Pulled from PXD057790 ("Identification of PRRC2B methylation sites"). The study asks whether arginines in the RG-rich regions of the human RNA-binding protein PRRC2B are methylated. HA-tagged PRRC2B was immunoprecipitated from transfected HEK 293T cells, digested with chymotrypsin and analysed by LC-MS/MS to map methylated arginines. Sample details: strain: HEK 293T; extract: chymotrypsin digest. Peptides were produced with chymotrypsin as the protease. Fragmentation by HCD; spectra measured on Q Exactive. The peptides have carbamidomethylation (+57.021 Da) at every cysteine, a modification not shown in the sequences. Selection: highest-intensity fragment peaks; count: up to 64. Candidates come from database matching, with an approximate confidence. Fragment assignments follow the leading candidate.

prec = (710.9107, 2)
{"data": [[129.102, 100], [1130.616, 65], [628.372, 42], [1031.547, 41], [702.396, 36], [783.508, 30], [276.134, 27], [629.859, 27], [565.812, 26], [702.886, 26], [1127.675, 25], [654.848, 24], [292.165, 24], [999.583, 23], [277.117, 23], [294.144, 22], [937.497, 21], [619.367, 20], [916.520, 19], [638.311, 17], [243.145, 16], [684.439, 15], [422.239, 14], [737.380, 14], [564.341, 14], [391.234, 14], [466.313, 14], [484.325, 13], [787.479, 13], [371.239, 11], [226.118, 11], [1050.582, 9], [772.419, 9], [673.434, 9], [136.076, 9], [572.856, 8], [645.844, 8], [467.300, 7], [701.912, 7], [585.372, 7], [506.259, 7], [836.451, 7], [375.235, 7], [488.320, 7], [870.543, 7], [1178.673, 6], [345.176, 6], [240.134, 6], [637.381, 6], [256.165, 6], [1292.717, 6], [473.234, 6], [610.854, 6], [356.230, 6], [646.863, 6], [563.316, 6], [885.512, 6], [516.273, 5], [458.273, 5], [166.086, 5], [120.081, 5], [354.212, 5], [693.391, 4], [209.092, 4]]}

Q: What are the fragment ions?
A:
  166.086 y1 +F
  294.144 y2 +Q
  422.239 y3 +K
  638.311 y5 +SE
  737.380 y6 +V
  836.451 y7 +V
  937.497 y8 +T
  1050.582 y9 +I
  1178.673 y10 +K
  1292.717 y11 +N
  646.863 y11++
  243.145 b2 +KN
  371.239 b3 +K
  484.325 b4 +I
  585.372 b5 +T
  684.439 b6 +V
  783.508 b7 +V
  870.543 b8 +S
  999.583 b9 +E
  1127.675 b10 +K
  564.341 b10++
  628.372 b11++ +Q
  276.134 y2-H2O
  277.117 y2-NH3
  226.118 b2-NH3
  354.212 b3-NH3
  466.313 b4-H2O
  467.300 b4-NH3
  619.367 b11-H2O++
  701.912 parent-H2O++
  702.396 parent-NH3++
  345.176 SEK internal
  356.230 NKI internal
  473.234 SEKQ internal
  120.081 imm F

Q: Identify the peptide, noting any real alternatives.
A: KNKITVVSEKQF [0.99]
Probably co-isolated: YKVDENGKISRL/2 at m/z 711.39, with b2 292.165, y3 375.235, b3 391.234, y4 488.320, b4 506.259, y6 673.434, y7 787.479, y8 916.520, y9 1031.547, y10 1130.616